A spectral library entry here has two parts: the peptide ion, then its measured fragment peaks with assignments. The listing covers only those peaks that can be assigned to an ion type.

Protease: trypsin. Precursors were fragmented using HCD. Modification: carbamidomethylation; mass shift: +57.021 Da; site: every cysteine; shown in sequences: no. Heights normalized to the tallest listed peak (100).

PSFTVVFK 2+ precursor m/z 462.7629
mz: 70.066 abundance: 100 ann: P immonium
mz: 72.081 abundance: 15 ann: V immonium
mz: 74.061 abundance: 2 ann: T immonium
mz: 84.081 abundance: 16 ann: K-NH3 immonium
mz: 101.108 abundance: 1 ann: K immonium
mz: 120.081 abundance: 25 ann: F immonium
mz: 129.102 abundance: 12 ann: y1-H2O
mz: 130.086 abundance: 10 ann: y1-NH3
mz: 147.113 abundance: 12 ann: y1
mz: 157.097 abundance: 9 ann: a2
mz: 167.081 abundance: 4 ann: b2-H2O
mz: 173.128 abundance: 3 ann: internal TV-CO
mz: 185.092 abundance: 6 ann: b2
mz: 201.123 abundance: 5 ann: internal TV
mz: 207.113 abundance: 6 ann: internal SF-CO
mz: 231.113 abundance: 4 ann: internal FT-H2O
mz: 235.107 abundance: 6 ann: internal SF
mz: 249.122 abundance: 2 ann: internal FT
mz: 276.171 abundance: 1 ann: y2-H2O
mz: 294.181 abundance: 6 ann: y2
mz: 300.191 abundance: 1 ann: internal TVV
mz: 314.150 abundance: 2 ann: b3-H2O
mz: 318.144 abundance: 11 ann: internal SFT-H2O
mz: 332.161 abundance: 1 ann: b3
mz: 336.154 abundance: 6 ann: internal SFT
mz: 393.253 abundance: 2 ann: y3
mz: 415.197 abundance: 4 ann: b4-H2O
mz: 433.209 abundance: 1 ann: b4
mz: 435.224 abundance: 1 ann: internal SFTV
Probability correct: 99%

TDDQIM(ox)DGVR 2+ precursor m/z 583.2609
mz: 84.045 abundance: 27 ann: Q-NH3 immonium
mz: 86.097 abundance: 100 ann: L/I immonium
mz: 88.040 abundance: 11 ann: D immonium
mz: 101.071 abundance: 19 ann: Q immonium
mz: 112.087 abundance: 6 ann: R-NH3 immonium
mz: 158.092 abundance: 15 ann: y1-NH3
mz: 175.119 abundance: 40 ann: y1
mz: 189.087 abundance: 16 ann: a2
mz: 199.072 abundance: 5 ann: b2-H2O
mz: 217.081 abundance: 19 ann: b2
mz: 331.208 abundance: 43 ann: y3
mz: 332.107 abundance: 6 ann: b3
mz: 446.237 abundance: 5 ann: y4
mz: 529.271 abundance: 17 ann: y5-CH4SO
mz: 593.268 abundance: 4 ann: y5
mz: 642.357 abundance: 11 ann: y6-CH4SO
mz: 770.417 abundance: 4 ann: y7-CH4SO
mz: 885.443 abundance: 6 ann: y8-CH4SO
Probability correct: 99%

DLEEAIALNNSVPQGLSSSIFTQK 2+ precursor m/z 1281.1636
mz: 201.123 abundance: 62 ann: a2
mz: 229.118 abundance: 48 ann: b2
mz: 257.160 abundance: 15 ann: y2-H2O
mz: 258.145 abundance: 25 ann: y2-NH3
mz: 283.141 abundance: 27 ann: internal PQG
mz: 299.172 abundance: 16 ann: internal ALN
mz: 312.119 abundance: 21 ann: internal EEA-H2O
mz: 330.130 abundance: 52 ann: internal EEA
mz: 358.163 abundance: 34 ann: b3
mz: 376.222 abundance: 34 ann: y3
mz: 396.226 abundance: 51 ann: internal PQGL
mz: 443.215 abundance: 18 ann: internal LEEA
mz: 483.256 abundance: 15 ann: internal PQGLS
mz: 487.203 abundance: 41 ann: b4
mz: 523.289 abundance: 40 ann: y4
mz: 530.247 abundance: 16 ann: a5
mz: 540.228 abundance: 20 ann: b5-H2O
mz: 558.241 abundance: 75 ann: b5
mz: 636.373 abundance: 14 ann: y5
mz: 671.324 abundance: 25 ann: b6
mz: 742.352 abundance: 26 ann: b7
mz: 810.439 abundance: 18 ann: y7
mz: 897.470 abundance: 24 ann: y8
mz: 1067.578 abundance: 20 ann: y10
mz: 1274.668 abundance: 14 ann: y12-H2O
mz: 1275.675 abundance: 20 ann: y12-NH3
mz: 1292.684 abundance: 100 ann: y12
Probability correct: 99%